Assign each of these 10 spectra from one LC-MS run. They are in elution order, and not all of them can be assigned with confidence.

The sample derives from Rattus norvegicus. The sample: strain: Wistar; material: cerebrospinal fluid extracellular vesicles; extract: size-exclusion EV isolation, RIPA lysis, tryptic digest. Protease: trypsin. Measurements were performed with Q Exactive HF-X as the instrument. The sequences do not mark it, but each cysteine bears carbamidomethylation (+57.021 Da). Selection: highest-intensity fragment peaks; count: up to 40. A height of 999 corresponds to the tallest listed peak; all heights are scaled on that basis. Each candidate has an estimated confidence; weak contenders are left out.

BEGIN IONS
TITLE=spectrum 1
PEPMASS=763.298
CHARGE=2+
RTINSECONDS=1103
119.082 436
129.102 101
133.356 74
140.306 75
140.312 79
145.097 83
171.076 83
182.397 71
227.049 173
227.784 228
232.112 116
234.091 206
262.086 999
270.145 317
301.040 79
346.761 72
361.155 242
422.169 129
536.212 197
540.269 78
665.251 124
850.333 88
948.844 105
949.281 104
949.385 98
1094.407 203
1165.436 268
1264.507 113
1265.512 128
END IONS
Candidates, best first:
  TCVADENAENCDK: 0.99
Formula: C57H92N18O27S2 | Theoretical neutral mass: 1524.5821 Da | Share of listed intensity explained: 55% | Bond coverage: 7 of 12
Assignments: 129.102 y1-18 | 234.091 a2 | 262.086 b2 | 361.155 b3 | 422.169 y3 | 536.212 y4 | 665.251 y5 | 850.333 y7 | 1094.407 y9 | 1165.436 y10 | 1264.507 y11 | 1265.512 y11 iso1

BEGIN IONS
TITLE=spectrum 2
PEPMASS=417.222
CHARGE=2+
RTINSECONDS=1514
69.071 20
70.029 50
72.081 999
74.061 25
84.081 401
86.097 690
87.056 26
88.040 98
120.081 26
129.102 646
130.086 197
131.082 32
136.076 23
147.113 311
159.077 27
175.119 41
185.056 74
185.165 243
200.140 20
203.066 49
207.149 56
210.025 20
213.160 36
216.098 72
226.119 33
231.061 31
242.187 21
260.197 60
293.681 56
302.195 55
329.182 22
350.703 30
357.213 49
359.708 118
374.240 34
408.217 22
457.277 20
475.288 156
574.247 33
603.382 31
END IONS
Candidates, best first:
  KDDTLGGK: 0.90
Formula: C34H60N10O14 | Theoretical neutral mass: 832.4290 Da | Share of listed intensity explained: 55% | Bond coverage: 3 of 7
Assignments: 74.061 immonium T | 84.081 immonium K-17 | 86.097 immonium L/I | 88.040 immonium D | 129.102 y1-18 | 130.086 y1-17 | 147.113 y1 | 226.119 b2-18 | 329.182 internal TLGG | 357.213 y4-17 | 374.240 y4 | 408.217 precursor-18^2+ | 457.277 y5-18 | 475.288 y5

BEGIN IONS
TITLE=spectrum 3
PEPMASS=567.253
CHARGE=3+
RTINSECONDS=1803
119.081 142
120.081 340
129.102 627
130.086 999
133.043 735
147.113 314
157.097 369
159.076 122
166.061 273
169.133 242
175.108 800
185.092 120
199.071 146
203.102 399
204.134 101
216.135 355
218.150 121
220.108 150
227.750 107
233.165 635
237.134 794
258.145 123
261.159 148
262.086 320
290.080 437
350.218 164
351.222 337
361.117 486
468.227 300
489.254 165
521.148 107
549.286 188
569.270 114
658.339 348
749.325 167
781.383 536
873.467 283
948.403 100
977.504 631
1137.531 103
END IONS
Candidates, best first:
  TTCEACPVGYREEK: 0.90
Formula: C69H110N20O26S2 | Theoretical neutral mass: 1698.7342 Da | Share of listed intensity explained: 50% | Bond coverage: 5 of 13
Assignments: 129.102 y1-18 | 130.086 y1-17 | 133.043 immonium C(cam) | 147.113 y1 | 175.108 a2 | 185.092 b2-18 | 203.102 b2 | 258.145 y2-18 | 361.117 internal CEA | 489.254 y8^2+ | 521.148 internal CEAC | 569.270 y9^2+ | 749.325 y12^2+ | 781.383 y6 | 977.504 y8 | 1137.531 y9

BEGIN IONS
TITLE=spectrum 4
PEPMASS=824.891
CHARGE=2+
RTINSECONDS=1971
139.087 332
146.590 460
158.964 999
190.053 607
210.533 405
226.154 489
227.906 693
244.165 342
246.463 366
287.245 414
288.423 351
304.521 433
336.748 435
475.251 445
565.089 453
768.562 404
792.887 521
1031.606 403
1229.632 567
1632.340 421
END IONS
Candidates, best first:
  [+42.0106]-M[+15.9949]ETPKETAVESSGPK: 0.90
Formula: C68H113N17O28S | Theoretical neutral mass: 1647.7662 Da | Share of listed intensity explained: 31% | Bond coverage: 4 of 14
Assignments: 190.053 b1 | 226.154 y2-18 | 244.165 y2 | 475.251 y5 | 792.887 precursor-64^2+ | 1229.632 y12

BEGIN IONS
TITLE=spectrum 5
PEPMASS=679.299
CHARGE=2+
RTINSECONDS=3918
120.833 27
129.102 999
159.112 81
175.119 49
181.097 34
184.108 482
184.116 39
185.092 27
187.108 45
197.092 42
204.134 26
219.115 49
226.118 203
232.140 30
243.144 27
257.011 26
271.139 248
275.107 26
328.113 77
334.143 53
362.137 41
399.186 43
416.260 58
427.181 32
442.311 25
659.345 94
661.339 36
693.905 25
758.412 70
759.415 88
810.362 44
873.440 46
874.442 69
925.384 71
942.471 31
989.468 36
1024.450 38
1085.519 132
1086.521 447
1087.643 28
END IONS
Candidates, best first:
  SVM[+15.9949]VDLCTTCR: 0.90
Formula: C52H92N16O20S3 | Theoretical neutral mass: 1356.5836 Da | Share of listed intensity explained: 9% | Bond coverage: 5 of 10
Assignments: 159.112 a2 | 175.119 y1 | 187.108 b2 | 334.143 b3 | 810.362 y6 | 925.384 y7 | 1024.450 y8

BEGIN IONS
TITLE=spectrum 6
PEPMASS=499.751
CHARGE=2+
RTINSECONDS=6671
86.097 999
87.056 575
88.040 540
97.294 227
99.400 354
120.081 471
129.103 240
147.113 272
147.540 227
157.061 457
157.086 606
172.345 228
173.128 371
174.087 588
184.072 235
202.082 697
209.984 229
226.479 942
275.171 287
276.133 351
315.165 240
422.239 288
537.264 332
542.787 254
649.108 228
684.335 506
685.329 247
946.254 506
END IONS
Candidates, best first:
  NSLFDFQK: 0.99
Formula: C46H67N11O14 | Theoretical neutral mass: 997.4869 Da | Share of listed intensity explained: 58% | Bond coverage: 6 of 7
Assignments: 86.097 immonium L/I | 87.056 a1 | 88.040 immonium D | 120.081 immonium F | 129.103 y1-18 | 147.113 y1 | 174.087 a2 | 184.072 b2-18 | 202.082 b2 | 275.171 y2 | 276.133 internal FQ | 315.165 b3 | 422.239 y3 | 537.264 y4 | 684.335 y5

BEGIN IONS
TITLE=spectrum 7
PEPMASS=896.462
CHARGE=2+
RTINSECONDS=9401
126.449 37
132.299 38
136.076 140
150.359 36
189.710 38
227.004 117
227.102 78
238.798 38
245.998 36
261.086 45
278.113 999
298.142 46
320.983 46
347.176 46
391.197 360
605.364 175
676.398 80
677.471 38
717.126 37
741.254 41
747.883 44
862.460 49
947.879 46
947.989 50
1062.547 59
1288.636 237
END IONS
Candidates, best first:
  YNILPEAEGEAPFTLK: 0.90
Formula: C83H126N18O26 | Theoretical neutral mass: 1790.9091 Da | Share of listed intensity explained: 77% | Bond coverage: 7 of 15
Assignments: 136.076 immonium Y | 227.102 internal PE | 261.086 b2-17 | 278.113 b2 | 298.142 internal PEA | 391.197 b3 | 605.364 y5 | 676.398 y6 | 862.460 y8 | 1062.547 y10 | 1288.636 y12

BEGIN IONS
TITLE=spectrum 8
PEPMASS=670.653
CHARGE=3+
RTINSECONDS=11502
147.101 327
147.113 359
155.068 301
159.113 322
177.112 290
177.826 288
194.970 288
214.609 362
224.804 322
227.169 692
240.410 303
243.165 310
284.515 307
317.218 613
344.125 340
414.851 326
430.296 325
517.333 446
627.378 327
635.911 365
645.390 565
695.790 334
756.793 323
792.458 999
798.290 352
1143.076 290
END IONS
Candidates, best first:
  [-17.0265]-QDLNDNDAYSVFQSIGLK: 0.90
Formula: C88H132N22O32 | Theoretical neutral mass: 2008.9378 Da | Share of listed intensity explained: 43% | Bond coverage: 7 of 17
Assignments: 147.113 y1 | 159.113 y3^2+ | 317.218 y3 | 430.296 y4 | 517.333 y5 | 627.378 y6-18 | 645.390 y6 | 792.458 y7 | 798.290 b7

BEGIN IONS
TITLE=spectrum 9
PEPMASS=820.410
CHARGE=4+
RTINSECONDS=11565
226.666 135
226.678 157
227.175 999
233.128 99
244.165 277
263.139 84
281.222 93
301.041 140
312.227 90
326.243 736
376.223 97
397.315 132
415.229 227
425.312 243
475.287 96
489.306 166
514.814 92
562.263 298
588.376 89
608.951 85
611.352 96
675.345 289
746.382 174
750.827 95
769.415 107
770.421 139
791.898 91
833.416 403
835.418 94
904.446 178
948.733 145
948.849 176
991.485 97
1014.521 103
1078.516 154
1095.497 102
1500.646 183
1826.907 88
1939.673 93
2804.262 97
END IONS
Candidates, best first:
  LLVVYPWTQRYFDSFGDLSSASAIM[+15.9949]GNPK: 0.90
Formula: C151H224N36O44S | Theoretical neutral mass: 3277.6118 Da | Share of listed intensity explained: 67% | Bond coverage: 13 of 28
Assignments: 227.175 b2 | 244.165 y2 | 263.139 internal VY | 312.227 internal LVV | 326.243 b3 | 397.315 a4 | 415.229 y4 | 425.312 b4 | 475.287 internal LVVY | 562.263 y5 | 588.376 b5 | 611.352 y6-64 | 675.345 y6 | 746.382 y7 | 769.415 y8-64 | 833.416 y8 | 904.446 y9 | 991.485 y10 | 1014.521 y11-64 | 1078.516 y11

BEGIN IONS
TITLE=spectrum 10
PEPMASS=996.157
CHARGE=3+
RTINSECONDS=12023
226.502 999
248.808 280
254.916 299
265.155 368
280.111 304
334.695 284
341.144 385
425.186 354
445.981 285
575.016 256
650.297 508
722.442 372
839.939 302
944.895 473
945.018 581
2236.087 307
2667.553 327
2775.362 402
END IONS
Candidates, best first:
  LPIIDVAPLDIGAPDQEFGM[+15.9949]DIGPACFV: 0.60
Assignments: 265.155 y2 | 341.144 internal PDQ | 425.186 y3 | 650.297 y6 | 722.442 b7